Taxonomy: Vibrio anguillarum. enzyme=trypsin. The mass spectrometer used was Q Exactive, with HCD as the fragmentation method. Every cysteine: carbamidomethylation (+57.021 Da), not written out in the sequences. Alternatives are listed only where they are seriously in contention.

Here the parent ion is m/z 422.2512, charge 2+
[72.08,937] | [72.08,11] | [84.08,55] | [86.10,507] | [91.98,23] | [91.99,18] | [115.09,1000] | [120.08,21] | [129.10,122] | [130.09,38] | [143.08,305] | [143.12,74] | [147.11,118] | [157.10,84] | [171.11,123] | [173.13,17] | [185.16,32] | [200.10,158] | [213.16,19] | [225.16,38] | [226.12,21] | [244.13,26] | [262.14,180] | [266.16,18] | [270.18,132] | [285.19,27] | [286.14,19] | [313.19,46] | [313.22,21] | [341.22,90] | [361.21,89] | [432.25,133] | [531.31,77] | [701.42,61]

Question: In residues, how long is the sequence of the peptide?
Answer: It contains 8 residues.

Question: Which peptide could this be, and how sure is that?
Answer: (+43.01)-VGLVAVDK [0.90]

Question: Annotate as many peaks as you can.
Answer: 115.09 a1; 72.08 immonium V; 86.10 immonium L/I; 143.08 b1; 262.14 y2; 200.10 b2; 432.25 y4; 270.18 internal GLV; 171.11 internal GL; 129.10 y1-H2O; 147.11 y1; 341.22 internal GLVA; 361.21 y3; 531.31 y5; 143.12 internal GL-CO; 701.42 y7; 84.08 immonium K-NH3; 313.19 b3; 130.09 y1-NH3; 185.16 internal LV-CO; 285.19 a3; 244.13 y2-H2O; 286.14 internal AVD; 213.16 internal LV; 266.16 y5++